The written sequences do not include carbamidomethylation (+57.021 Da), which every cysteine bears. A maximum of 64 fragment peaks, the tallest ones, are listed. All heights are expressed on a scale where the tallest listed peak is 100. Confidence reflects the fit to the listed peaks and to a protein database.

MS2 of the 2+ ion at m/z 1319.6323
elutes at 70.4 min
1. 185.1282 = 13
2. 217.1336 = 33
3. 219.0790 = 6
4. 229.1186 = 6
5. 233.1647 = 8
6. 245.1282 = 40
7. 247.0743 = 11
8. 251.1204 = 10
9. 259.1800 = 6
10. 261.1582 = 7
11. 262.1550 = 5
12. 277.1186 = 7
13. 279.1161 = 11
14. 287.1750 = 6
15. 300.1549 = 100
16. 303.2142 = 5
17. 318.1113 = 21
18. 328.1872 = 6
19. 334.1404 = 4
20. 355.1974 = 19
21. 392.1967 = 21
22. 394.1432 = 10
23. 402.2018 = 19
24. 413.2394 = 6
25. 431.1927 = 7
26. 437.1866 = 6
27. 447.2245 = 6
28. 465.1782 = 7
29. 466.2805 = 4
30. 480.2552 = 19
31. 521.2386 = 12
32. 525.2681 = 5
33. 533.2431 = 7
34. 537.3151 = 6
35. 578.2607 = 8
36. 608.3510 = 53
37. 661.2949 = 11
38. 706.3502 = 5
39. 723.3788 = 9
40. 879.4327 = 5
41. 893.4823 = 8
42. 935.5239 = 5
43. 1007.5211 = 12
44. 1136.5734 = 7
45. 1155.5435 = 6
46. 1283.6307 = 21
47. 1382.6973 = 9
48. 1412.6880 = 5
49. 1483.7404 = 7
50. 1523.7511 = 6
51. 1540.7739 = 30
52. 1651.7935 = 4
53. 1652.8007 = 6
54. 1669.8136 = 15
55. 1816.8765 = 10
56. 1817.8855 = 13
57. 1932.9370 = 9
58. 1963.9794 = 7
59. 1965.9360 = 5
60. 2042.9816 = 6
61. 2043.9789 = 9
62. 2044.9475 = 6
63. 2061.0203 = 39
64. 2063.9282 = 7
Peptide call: no confident match
Observed mass: 2637.250 Da

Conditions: Digest: trypsin. Fragmentation mode: HCD.